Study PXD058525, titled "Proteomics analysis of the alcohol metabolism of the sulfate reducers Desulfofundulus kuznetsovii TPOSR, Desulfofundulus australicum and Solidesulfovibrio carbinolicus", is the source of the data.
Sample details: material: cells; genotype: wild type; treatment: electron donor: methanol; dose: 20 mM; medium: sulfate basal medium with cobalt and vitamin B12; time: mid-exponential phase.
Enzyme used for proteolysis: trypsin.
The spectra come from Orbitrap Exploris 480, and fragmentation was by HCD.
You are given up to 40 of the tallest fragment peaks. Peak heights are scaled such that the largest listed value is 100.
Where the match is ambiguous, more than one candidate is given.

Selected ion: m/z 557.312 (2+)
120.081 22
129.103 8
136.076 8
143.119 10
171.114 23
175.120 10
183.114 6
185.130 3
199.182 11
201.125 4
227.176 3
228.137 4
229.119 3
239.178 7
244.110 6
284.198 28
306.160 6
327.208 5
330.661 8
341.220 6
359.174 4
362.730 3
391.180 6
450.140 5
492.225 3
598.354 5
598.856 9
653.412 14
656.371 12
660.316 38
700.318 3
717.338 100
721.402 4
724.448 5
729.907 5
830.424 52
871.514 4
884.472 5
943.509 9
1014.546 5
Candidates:
1) VAIIGPAGEMR 99%
PTMs: none | Calculated mass: 1112.6012 Da | Explained intensity: 67% | Bonds covered: 8 of 10 | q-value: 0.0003 | Protein: Aldehyde ferredoxin oxidoreductase (C3Y92_00790, A0A4V0YQC8) | Position in protein: 156-166 | Observed mass: 1112.609 Da | Cleavage: one end was not made by the enzyme | Stretches of unproven order: P6-A7, G8-E9
What each peak is: 717.338 y7, 830.424 y8, 660.316 y6, 284.198 b3, 171.114 b2, 199.182 internal II-CO, 143.119 a2, 175.120 y1, 943.509 y9, 330.661 y6++, 306.160 y2, 1014.546 y10, 359.174 y7++, 185.130 internal AI, 492.225 y4, 227.176 internal II, 700.318 y7-NH3